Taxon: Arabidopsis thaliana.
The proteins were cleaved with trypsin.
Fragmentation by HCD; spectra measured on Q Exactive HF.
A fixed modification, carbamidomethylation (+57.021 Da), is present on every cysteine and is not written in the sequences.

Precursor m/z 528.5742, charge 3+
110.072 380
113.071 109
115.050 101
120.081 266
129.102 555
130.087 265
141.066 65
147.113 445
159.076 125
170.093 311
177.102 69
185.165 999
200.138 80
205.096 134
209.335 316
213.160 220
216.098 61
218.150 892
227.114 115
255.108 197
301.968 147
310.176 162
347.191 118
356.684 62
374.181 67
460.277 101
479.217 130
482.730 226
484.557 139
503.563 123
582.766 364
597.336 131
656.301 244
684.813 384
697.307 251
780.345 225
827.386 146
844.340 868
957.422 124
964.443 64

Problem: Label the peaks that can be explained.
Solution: y1 = 147.113 | y2 = 218.150 | y3 = 347.191 | y4 = 460.277 | y5 = 597.336 | y6(2+) = 356.684 | y7 = 827.386 | y8 = 964.443 | y8(2+) = 482.730 | y10(2+) = 582.766 | y11(2+) = 656.301 | y12(2+) = 684.813 | b2 = 115.050 | b3 = 216.098 | y1-H2O = 129.102 | y1-NH3 = 130.087 | y2-H2O = 200.138 | b4-H2O = 255.108 | internal GT-H2O = 141.066 | internal GT = 159.076 | internal GF-CO = 177.102 | internal GF = 205.096 | Imm-H = 110.072 | Imm-F = 120.081

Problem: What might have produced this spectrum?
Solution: GGTGFAEHDDHLEAK - 99%